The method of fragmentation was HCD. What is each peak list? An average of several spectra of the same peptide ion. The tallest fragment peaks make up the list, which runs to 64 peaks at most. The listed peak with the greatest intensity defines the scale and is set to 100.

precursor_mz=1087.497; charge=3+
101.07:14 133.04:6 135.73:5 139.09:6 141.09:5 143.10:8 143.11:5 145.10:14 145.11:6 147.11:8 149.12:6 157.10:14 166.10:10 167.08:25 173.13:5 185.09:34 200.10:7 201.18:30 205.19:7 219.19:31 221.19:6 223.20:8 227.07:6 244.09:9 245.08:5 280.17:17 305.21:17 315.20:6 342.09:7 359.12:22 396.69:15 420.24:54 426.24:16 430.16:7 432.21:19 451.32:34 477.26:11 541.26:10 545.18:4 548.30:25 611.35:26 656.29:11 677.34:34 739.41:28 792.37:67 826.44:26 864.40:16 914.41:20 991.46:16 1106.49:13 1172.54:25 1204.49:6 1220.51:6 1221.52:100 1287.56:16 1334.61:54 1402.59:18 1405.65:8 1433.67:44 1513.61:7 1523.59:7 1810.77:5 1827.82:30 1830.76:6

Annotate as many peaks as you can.
mz,ion
451.32,y1 +K(itraq8)
611.35,y2 +C(cam)
739.41,y4 +GA
826.44,y5 +S
1172.54,y8 +GC(cam)E
1287.56,y9 +D
1402.59,y10 +D
1827.82,y14
914.41,y14 2+
420.24,b1 +(itraq8)-D
477.26,b2 +G
548.30,b3 +A
677.34,b4 +E
792.37,b5 +D
991.46,b7 +AQ
1106.49,b8 +D
1221.52,b9 +D
1334.61,b10 +L
1433.67,b11 +V
1513.61,y11-NH3
1810.77,y14-NH3
1204.49,b9-NH3
157.10,int. PS-CO
167.08,int. PS-H2O
185.09,int. PS
200.10,int. AQ
227.07,int. ED-H2O
244.09,int. QD
245.08,int. ED
359.12,int. QDD
426.24,int. PSIQ
430.16,int. DAQD
541.26,int. PSIQD
656.29,int. PSIQDD
101.07,Q immonium
133.04,C(cam) immonium
305.21,whole tag

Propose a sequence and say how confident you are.
(itraq8)-DGAEDAQDDLVPSIQDDGC(cam)ESGAC(cam)K(itraq8)
Confidence: secure
Alternatives: none found

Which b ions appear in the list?
b1, b2, b3, b4, b5, b7, b8, b9, b10 and b11.